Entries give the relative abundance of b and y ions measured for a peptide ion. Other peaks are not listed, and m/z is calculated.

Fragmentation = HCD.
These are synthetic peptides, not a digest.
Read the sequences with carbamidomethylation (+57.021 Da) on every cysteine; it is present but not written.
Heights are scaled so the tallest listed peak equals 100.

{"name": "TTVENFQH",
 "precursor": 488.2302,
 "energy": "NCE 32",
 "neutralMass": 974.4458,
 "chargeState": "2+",
 "mass": [156.077,203.103,284.135,431.204,545.247,674.289,773.358,874.405],
 "intensity": [100,84,19,32,50,99,94,12],
 "assignment": ["y1","b2","y2","y3","y4","y5","y6","y7"]}

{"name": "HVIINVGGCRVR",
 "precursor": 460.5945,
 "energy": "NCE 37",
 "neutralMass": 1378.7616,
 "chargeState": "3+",
 "mass": [175.119,237.135,274.187,324.174,350.219,352.685,402.219,430.288,459.240,463.303,515.782,572.324,577.346,621.859,647.341,704.362,803.430,917.473,1030.557],
 "intensity": [30,50,6,1,12,4,8,2,22,6,43,100,7,58,4,15,5,12,4],
 "assignment": ["y1","b2","y2","y5++","b3","y6++","y7++","y3","y8++","b4","y9++","y10++","b5","y11++","y5","y6","y7","y8","y9"]}

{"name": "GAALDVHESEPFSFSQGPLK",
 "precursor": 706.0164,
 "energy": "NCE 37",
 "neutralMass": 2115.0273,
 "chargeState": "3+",
 "mass": [129.066,147.113,200.103,260.197,313.187,357.250,414.271,428.214,527.282,542.330,554.295,629.362,664.341,776.430,793.384,795.383,863.462,880.416,985.468,994.492,1009.458,1010.531,1107.583,1236.626,1323.658,1452.701],
 "intensity": [53,32,44,8,5,39,77,6,5,14,8,69,18,48,24,7,100,16,2,3,37,37,33,3,10,5],
 "assignment": ["b2","y1","b3","y2","b4","y3","y4","b5","b6","y5","y10++","y6","b7","y7","b8","y14++","y8","b9","b19++","y18++","b10","y9","y10","y11","y12","y13"]}

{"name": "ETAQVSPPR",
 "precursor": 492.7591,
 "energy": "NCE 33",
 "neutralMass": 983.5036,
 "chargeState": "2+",
 "mass": [175.119,228.632,231.098,272.172,302.135,369.224,430.193,456.257,529.262,555.325,683.383,754.421],
 "intensity": [17,2,6,7,2,41,3,100,3,65,29,30],
 "assignment": ["y1","y4++","b2","y2","b3","y3","b4","y4","b5","y5","y6","y7"]}